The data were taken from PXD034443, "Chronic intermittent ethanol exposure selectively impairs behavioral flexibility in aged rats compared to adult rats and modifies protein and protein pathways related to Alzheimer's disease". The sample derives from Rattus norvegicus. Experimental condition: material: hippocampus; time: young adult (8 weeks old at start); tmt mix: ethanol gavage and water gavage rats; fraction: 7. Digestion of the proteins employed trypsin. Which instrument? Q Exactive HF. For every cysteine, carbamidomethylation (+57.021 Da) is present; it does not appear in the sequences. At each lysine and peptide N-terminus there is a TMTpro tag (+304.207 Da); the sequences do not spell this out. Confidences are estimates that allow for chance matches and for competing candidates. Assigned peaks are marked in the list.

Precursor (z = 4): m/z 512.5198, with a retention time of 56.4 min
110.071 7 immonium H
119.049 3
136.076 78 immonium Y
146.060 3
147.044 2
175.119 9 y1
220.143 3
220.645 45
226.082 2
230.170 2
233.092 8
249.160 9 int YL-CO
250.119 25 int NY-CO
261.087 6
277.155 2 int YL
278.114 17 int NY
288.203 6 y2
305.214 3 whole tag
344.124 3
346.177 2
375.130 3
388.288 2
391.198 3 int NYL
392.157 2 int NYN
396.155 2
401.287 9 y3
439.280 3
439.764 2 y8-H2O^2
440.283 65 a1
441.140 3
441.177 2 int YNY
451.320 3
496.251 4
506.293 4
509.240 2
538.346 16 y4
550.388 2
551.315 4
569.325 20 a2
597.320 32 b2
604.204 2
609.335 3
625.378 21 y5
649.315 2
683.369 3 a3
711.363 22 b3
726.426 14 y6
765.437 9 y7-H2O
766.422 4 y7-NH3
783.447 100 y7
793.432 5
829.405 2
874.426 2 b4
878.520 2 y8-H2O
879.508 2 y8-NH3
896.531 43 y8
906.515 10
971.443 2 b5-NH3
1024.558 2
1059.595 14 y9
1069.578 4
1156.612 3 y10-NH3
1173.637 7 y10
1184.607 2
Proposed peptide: YENYNYLGTSHLLR
Probability: 99%
Modified residues: only the fixed ones
Elemental formula: C87[13C]7H140N22[15N]2O27
Calculated mass: 2046.0495 Da
Matched intensity: 80%
Bond coverage: 12 of 13
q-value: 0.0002
From protein: Cytochrome b-c1 complex subunit 2, mitochondrial (Uqcrc2, P32551)
Stretches of unproven order: Y1-E2